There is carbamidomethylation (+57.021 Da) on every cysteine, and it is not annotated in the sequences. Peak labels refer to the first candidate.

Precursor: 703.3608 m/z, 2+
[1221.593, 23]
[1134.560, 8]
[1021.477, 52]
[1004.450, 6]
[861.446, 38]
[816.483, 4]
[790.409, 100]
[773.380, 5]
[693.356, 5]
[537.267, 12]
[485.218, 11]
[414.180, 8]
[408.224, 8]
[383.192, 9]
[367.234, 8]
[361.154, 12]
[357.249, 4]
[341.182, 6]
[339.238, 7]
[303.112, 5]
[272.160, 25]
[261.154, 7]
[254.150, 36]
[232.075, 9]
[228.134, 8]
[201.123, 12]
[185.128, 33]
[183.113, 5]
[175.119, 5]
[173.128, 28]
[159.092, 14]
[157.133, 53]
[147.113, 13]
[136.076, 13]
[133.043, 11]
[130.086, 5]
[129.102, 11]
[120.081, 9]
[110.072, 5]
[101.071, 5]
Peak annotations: y1 +K (147.11), y2 +N (261.15), y3 +F (408.22), y4 +E (537.27), y6 +GV (693.36), y7 +P (790.41), y8 +A (861.45), y9 +C (1021.48), y10 +I (1134.56), y11 +S (1221.59), b2 +AI (185.13), b3 +S (272.16), y1-H2O (129.10), y1-NH3 (130.09), y7-NH3 (773.38), y9-NH3 (1004.45), b3-H2O (254.15), b4-H2O (367.23), a2 (157.13), internal IS-CO (173.13), internal IS-H2O (183.11), internal IS (201.12), internal CA (232.08), internal SIC (361.15), internal PGVE (383.19), F immonium (120.08), C(cam) immonium (133.04)
Proposed peptides:
- AISICAPGVEFNK: confident, 99%
PTMs: only the fixed ones | Formula: C62H100N16O19S | Monoisotopic mass: 1404.7071 Da | Mass error: -0.1 ppm | Cleavages seen: 10 of 12 | Neutral mass: 1404.707 Da

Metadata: The sample was prepared from Nicotiana benthamiana. Conditions of this sample: material: leaf; extract: streptavidin-enriched biotinylated proteins; treatment: biotin labelling; method: Q Exactive HF, top7; pooled peak list. Digestion protease: trypsin. Fragment peaks have been charge-reduced to 1+ wherever their charge could be determined.